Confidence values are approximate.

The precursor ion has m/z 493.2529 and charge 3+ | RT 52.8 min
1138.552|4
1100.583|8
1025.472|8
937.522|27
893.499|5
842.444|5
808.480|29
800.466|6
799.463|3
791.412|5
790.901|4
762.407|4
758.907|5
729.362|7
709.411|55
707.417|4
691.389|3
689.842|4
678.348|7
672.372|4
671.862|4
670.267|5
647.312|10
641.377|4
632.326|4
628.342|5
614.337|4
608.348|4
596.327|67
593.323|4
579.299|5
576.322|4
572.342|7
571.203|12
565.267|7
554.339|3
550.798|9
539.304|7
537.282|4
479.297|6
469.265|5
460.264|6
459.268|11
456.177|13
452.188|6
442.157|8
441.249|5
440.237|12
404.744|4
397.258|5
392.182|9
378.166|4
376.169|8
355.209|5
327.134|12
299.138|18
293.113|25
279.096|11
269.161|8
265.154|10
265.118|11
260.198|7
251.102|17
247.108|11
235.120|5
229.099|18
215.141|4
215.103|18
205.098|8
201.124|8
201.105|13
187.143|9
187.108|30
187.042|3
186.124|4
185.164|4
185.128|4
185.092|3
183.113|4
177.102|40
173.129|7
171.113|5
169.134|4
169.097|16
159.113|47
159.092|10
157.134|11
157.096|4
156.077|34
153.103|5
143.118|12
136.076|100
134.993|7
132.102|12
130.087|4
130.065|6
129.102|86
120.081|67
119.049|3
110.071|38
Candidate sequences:
* VDYYEVLGVQRH, 99%
Modifications: none; Monoisotopic mass: 1476.7361 Da; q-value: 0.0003; Source protein: DnaJ homolog subfamily B member 6 (DNAJB6, O75190); Position in protein: 2-13; Protein's organism: Homo sapiens; Precursor neutral mass: 1476.737 Da; Residues the ladder does not order: Q10-R11
Labelled peaks: 110.071 -> imm. H | 136.076 -> imm. Y | 156.077 -> y1 | 187.108 -> a2 | 215.103 -> b2 | 355.209 -> y6++ | 378.166 -> b3 | 392.182 -> int. YEV | 404.744 -> y7++ | 440.237 -> y3 | 456.177 -> int. YYE | 460.264 -> y8-H2O++ | 469.265 -> y8++ | 539.304 -> y4 | 550.798 -> y9++ | 571.203 -> int. DYYE | 579.299 -> y5-NH3 | 596.327 -> y5 | 632.326 -> y10++ | 670.267 -> b5 | 689.842 -> y11++ | 709.411 -> y6 | 808.480 -> y7 | 937.522 -> y8 | 1100.583 -> y9

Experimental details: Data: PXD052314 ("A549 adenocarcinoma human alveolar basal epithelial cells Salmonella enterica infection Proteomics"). Species in the dataset: Escherichia coli and Homo sapiens. Conditions of this sample: strain: A549; material: cells. No protease digestion was performed before the peptides were measured. Instrument: Orbitrap Exploris 480 (fragmentation by HCD).